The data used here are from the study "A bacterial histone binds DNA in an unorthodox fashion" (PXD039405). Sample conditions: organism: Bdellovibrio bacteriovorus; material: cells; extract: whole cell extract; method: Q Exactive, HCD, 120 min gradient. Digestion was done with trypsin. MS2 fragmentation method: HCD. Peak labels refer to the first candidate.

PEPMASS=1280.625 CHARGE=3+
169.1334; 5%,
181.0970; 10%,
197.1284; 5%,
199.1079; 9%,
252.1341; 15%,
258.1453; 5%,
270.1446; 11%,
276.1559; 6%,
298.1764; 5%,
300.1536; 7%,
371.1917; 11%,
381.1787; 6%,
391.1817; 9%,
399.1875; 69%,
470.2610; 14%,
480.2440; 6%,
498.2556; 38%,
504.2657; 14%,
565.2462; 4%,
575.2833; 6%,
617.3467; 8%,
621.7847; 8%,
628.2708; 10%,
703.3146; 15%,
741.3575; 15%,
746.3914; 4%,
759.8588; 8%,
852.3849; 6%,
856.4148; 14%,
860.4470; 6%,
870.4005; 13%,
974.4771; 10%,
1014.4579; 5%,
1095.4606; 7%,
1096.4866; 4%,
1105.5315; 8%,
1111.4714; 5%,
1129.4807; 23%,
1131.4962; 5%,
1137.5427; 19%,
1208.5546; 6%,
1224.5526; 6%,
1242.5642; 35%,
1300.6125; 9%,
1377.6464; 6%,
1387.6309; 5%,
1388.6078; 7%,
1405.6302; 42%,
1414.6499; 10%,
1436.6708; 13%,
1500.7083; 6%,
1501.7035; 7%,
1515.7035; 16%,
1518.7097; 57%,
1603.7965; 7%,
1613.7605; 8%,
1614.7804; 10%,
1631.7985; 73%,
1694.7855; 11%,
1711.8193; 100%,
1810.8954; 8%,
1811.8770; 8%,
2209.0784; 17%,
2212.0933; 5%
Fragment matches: 169.1334 is internal-VP-CO | 181.0970 is internal-PT-H2O | 197.1284 is internal-VP | 199.1079 is internal-PT | 252.1341 is internal-PTA-H2O | 258.1453 is y2-H2O+ | 270.1446 is internal-PTA | 276.1559 is y2+ | 298.1764 is internal-PVT | 300.1536 is internal-LEG | 391.1817 is y3+ | 399.1875 is internal-PTAE | 470.2610 is internal-NEIL | 498.2556 is internal-PTAEV | 504.2657 is y4+ | 565.2462 is b10++ | 575.2833 is internal-PVTNY | 617.3467 is y5+ | 621.7847 is b11++ | 628.2708 is b5+ | 703.3146 is b12++ | 741.3575 is b6+ | 746.3914 is y6+ | 759.8588 is b13++ | 852.3849 is b7-H2O+ | 856.4148 is y14++ | 860.4470 is y7+ | 870.4005 is b7+ | 974.4771 is y8+ | 1014.4579 is b9+ | 1111.4714 is b10-H2O+ | 1129.4807 is b10+ | 1137.5427 is y9+ | 1224.5526 is b11-H2O+ | 1242.5642 is b11+ | 1300.6125 is y10+ | 1387.6309 is b12-H2O+ | 1405.6302 is b12+ | 1414.6499 is y11+ | 1500.7083 is b13-H2O+ | 1501.7035 is b13-H2O+ M+1 | 1515.7035 is y12+ | 1518.7097 is b13+ | 1603.7965 is a14+ | 1613.7605 is b14-H2O+ | 1614.7804 is y13+ | 1631.7985 is b14+ | 1694.7855 is y14-NH3+ | 1711.8193 is y14+ | 1810.8954 is y15+ | 1811.8770 is b16-H2O+ | 2209.0784 is y19+
Candidates:
* EDVFHLEGSDLYLIPTAEVPVTNYYNNEILDEK	99%
Mods: none
Matched intensity: 91%
From protein: Serine--tRNA ligase (serS, Q6MRK1)
Location: 223-255